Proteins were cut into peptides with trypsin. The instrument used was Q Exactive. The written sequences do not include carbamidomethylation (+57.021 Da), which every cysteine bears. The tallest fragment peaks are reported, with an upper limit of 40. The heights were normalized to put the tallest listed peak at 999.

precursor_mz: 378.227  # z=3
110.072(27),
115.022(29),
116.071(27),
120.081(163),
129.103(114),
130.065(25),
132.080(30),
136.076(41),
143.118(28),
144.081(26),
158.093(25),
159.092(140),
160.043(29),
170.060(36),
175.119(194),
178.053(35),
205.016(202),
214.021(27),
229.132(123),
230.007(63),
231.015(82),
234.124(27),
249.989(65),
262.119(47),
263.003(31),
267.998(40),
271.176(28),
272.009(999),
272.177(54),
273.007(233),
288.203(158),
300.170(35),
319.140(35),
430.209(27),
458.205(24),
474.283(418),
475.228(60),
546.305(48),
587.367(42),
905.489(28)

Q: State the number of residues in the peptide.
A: The peptide is 9 residues long.

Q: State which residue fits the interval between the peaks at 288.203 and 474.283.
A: The gap amounts to 186.080; the matching residue is tryptophan (W) at residue mass 186.079.

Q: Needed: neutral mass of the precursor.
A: The m/z less the proton mass (1.00728), all multiplied by 3, is 1131.659 Da.

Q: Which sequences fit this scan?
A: VKNFGIWLR, probability 99%

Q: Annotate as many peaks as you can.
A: {"F immonium": 120.081, "y1-NH3": 158.093, "W immonium": 159.092, "y1": 175.119, "y3-NH3++": 229.132, "y2-NH3": 271.176, "y2": 288.203, "internal NFG": 319.140, "y3": 474.283, "b5": 546.305, "y4": 587.367}